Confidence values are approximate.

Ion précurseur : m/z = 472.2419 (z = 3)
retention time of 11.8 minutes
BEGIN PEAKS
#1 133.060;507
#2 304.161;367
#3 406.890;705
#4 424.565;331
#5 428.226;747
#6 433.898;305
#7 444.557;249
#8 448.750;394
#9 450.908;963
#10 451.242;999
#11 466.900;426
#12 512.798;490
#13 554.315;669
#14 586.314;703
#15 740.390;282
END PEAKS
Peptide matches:
- DQM(ox)KRPPLEER | 0.99
Modifications: oxidation on M3
Theoretical neutral mass: 1413.7034 Da
Backbone bonds with an ion: 6 of 10
Protein match: Periplasmic chaperone Spy (spy, Q8XDZ4)
Position in protein: 74-84
Organism: Escherichia coli
Stretches of unproven order: P6-E9, E10-R11
Assignments:
m/z 304.161: y2
m/z 433.898: y10^3+
m/z 448.750: y7^2+
m/z 450.908: precursor-CH4SO^3+
m/z 451.242: precursor-CH4SO^3+ M+1
m/z 512.798: y8^2+
m/z 554.315: y9-CH4SO^2+
m/z 586.314: y9^2+
m/z 740.390: y6

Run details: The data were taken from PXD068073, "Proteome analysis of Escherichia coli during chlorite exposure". Sample organism: Escherichia coli. The proteins were cleaved with trypsin. Data acquired on Orbitrap Astral.